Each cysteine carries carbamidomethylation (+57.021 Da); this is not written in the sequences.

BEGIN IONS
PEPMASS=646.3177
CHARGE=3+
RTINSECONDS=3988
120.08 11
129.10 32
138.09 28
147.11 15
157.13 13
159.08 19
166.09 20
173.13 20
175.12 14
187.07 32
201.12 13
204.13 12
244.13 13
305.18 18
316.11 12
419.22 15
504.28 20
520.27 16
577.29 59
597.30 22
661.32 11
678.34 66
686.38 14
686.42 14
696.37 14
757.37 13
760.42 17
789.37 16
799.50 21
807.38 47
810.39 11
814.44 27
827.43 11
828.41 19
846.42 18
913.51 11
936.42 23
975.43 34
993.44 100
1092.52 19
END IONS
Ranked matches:
1. SGVNTLTTAVGEETGTNTGK, confident
PTMs: none | Precursor error: -3.7 ppm | Organism: Nitrososphaera viennensis | Measured neutral mass: 1935.931 Da
Labelled peaks: 129.10 is y1-H2O | 147.11 is y1 | 159.08 is TG internal | 187.07 is GE internal | 204.13 is y2 | 244.13 is b3 | 305.18 is y3 | 316.11 is GEE internal | 419.22 is y4 | 520.27 is y5 | 577.29 is y6 | 661.32 is y7-NH3 | 678.34 is y7 | 757.37 is b8-NH3 | 789.37 is y8-H2O | 807.38 is y8 | 827.43 is b9-H2O | 828.41 is b9-NH3 | 936.42 is y9 | 975.43 is y10-H2O | 993.44 is y10 | 1092.52 is y11

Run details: The origin of the sample is Nitrososphaera viennensis EN76. Conditions of this sample: strain: EN76; material: membrane protein complex (ammonia monooxygenase band); treatment: DSSO cross-linking; medium: freshwater medium with ammonium chloride and pyruvate, continuous culture; extract: DDM membrane extract, BN-PAGE band 7. Digestion of the proteins employed trypsin. Fragmentation by HCD; spectra measured on Q Exactive HF.